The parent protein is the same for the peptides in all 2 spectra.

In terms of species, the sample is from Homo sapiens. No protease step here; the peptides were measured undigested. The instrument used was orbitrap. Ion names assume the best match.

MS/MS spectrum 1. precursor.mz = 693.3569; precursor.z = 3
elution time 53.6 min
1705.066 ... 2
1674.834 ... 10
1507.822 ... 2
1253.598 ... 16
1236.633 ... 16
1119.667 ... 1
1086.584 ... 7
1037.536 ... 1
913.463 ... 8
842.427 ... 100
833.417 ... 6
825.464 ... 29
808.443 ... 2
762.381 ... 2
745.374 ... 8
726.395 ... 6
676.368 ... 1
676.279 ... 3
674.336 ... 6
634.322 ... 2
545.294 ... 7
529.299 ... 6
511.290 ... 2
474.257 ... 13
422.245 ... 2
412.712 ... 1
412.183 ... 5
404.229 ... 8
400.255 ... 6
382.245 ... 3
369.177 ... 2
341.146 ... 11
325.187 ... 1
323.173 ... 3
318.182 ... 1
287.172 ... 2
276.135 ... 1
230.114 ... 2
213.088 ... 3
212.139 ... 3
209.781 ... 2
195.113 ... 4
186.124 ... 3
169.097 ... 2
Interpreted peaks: 474.257 y4, 545.294 y5 +A, 674.336 y6 +E, 745.374 y7 +A, 842.427 y8 +P, 913.463 y9 +A, 1253.598 y12 +PDQ, 1674.834 y16, 404.229 b3 +KFQ, 726.395 b6 +PPQ, 825.464 b7 +V, 1037.536 b9 +PD, 1236.633 b11 +QA, 412.712 y8-H2O++, 808.443 b7-NH3, 169.097 internal-AP, 195.113 internal-PP, 213.088 internal-PD, 276.135 internal-FQ, 323.173 internal-QPP, 325.187 internal-PQV, 341.146 internal-PDQ, 369.177 internal-APAE, 412.183 internal-PDQA, 634.322 internal-PPQVPD
Proposed peptides:
  KFQPPQVPDQAPAEAPTEK (almost certain)

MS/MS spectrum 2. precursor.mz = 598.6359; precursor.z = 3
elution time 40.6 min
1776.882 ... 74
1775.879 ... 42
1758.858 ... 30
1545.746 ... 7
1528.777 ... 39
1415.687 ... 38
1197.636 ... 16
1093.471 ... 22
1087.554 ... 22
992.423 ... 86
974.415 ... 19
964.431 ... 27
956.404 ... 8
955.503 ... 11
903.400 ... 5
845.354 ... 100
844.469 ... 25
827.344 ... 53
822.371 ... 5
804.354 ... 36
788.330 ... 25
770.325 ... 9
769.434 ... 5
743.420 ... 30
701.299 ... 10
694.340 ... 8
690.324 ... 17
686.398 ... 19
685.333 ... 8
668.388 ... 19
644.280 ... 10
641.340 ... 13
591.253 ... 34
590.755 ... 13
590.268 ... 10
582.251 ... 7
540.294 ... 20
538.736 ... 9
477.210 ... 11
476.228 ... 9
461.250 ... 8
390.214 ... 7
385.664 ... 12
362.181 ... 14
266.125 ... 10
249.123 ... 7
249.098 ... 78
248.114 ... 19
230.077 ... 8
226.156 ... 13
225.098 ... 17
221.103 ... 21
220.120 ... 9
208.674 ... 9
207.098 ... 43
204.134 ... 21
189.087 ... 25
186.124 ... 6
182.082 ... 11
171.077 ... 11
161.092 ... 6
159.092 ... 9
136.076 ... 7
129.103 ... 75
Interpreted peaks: 204.134 y2 +KG, 390.214 y3 +W, 461.250 y4 +A, 686.398 y6 +PK, 743.420 y7 +G, 844.469 y8 +T, 1087.554 y10 +DQ, 1415.687 y13 +DNV, 1528.777 y14 +L, 266.125 b2 +QH, 822.371 b7, 186.124 y2-H2O, 955.503 y9-NH3, 248.114 b2-H2O, 249.098 b2-NH3, 362.181 b3-NH3, 476.228 b4-H2O, 477.210 b4-NH3, 590.268 b5-H2O, 591.253 b5-NH3, 690.324 b6-NH3, 694.340 b13-NH3++, 159.092 imm(W)
Proposed peptides:
  QHLDNVDQTGPKAWKG (almost certain)

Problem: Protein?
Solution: Ribosomal RNA-processing protein 8 (RRP8, O43159).

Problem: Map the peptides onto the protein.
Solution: QHLDNVDQTGPKAWKG (146-161), KFQPPQVPDQAPAEAPTEK (201-219).

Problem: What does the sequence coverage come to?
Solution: 8% of the sequence (35 out of 456 residues).